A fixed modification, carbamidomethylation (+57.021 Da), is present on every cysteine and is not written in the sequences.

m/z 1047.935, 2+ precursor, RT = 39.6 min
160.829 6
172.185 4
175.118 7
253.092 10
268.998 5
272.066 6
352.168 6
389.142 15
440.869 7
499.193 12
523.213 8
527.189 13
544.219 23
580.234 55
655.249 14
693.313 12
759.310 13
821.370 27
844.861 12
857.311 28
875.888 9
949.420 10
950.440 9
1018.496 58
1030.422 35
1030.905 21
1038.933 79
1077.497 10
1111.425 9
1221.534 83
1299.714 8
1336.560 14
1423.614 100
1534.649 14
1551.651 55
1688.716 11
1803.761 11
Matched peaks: 175.118 -> y1 +R | 523.213 -> y4 +GCM | 580.234 -> y5 +G | 693.313 -> y6 +I | 821.370 -> y7 +Q | 949.420 -> y8 +Q | 1077.497 -> y9 +Q | 1221.534 -> y11 +GS | 1336.560 -> y12 +D | 1423.614 -> y13 +S | 1551.651 -> y14 +Q | 1688.716 -> y15 +H | 844.861 -> y15(2+) | 1803.761 -> y16 +D | 544.219 -> b4 | 759.310 -> b6 +QS | 1534.649 -> y14-NH3 | 389.142 -> b3-H2O | 527.189 -> b4-NH3 | 655.249 -> b5-NH3 | 857.311 -> b7-NH3 | 1038.933 -> prec-H2O(2+) | 253.092 -> int. DH
Candidates: {"QYDHQSDGSQQQIGGCMR": "high, 99%"}
Modified residues: only the fixed ones; Calculated monoisotopic mass: 2093.8643 Da; Bonds covered: 13 of 17; Neutral mass: 2093.855 Da

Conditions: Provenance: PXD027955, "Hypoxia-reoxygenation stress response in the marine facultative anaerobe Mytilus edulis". Derived from Mytilus edulis. Sample details: material: digestive gland mitochondria; extract: phosphoprotein enrichment; treatment: normoxic control. The proteins were cleaved with trypsin. The peptides were measured on Q Exactive.